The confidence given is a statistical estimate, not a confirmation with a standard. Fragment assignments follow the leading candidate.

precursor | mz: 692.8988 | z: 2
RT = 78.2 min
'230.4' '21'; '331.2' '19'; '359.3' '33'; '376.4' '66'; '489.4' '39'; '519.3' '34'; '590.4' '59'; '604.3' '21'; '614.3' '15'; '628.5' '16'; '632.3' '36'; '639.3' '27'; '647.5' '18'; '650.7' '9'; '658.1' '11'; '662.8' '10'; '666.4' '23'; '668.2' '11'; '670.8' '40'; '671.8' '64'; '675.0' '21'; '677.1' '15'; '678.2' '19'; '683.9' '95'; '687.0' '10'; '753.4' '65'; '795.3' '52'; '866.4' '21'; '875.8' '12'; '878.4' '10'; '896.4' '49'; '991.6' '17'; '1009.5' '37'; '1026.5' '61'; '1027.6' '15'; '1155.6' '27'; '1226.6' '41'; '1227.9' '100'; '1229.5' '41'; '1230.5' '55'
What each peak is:
331.2: a1
359.3: b1
376.4: y1
489.4: y2
519.3: b2
590.4: y3
604.3: a3
614.3: b3-H2O
632.3: b3
683.9: precursor-H2O++
753.4: y4
795.3: b4
866.4: y5
878.4: b5-H2O
896.4: b5
991.6: b6-H2O
1009.5: b6
1026.5: y6
1027.6: y6 M+1
Rank 1: [+229.1629]-EC[+57.0215]LYTLK[+229.1629] - 99%
Calculated monoisotopic mass: 1383.7838 Da
Intensity explained: 56%
Bond coverage: 6 of 6
Protein match: MAP kinase-activating death domain protein (Madd, Q80U28)
Residues the ladder does not order: none

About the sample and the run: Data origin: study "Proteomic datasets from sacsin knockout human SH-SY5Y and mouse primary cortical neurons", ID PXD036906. Sample from Mus musculus. Proteolysis: trypsin. Fragmentation = CID. Low-resolution MS/MS; allow 0.5 m/z on fragment masses.